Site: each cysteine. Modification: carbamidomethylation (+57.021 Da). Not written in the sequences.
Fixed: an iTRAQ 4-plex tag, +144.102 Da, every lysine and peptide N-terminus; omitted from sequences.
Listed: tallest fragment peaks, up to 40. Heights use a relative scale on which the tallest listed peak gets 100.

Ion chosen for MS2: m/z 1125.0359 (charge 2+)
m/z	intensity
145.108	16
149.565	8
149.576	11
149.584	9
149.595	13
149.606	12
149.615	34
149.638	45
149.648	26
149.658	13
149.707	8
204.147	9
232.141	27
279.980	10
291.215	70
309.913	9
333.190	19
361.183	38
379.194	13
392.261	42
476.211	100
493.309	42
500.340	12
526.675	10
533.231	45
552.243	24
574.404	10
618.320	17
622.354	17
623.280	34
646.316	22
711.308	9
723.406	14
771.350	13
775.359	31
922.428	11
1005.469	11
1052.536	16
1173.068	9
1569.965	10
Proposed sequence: SEN(deam)GLEFTSSGSANTETTK, 0.99
Elemental formula: C87[13C]6H149N23[15N]2O39
Error: -0.6 ppm
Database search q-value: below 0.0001
Fragment annotation:
ion	m/z
intact tag	145.11
a1	204.15
b1	232.14
y1	291.22
a2	333.19
b2	361.18
y2	392.26
b3	476.21
y3	493.31
b4	533.23
a5	618.32
y4	622.35
b5	646.32
y5	723.41
b6	775.36
b7	922.43
b8-H2O	1005.47
y9	1052.54

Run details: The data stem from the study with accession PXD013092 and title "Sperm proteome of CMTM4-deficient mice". The sample derives from Mus musculus. Experimental condition: material: sperm; itraq mix: Cmtm4 knockout and wild type. Protease: trypsin. Data were collected on Q Exactive.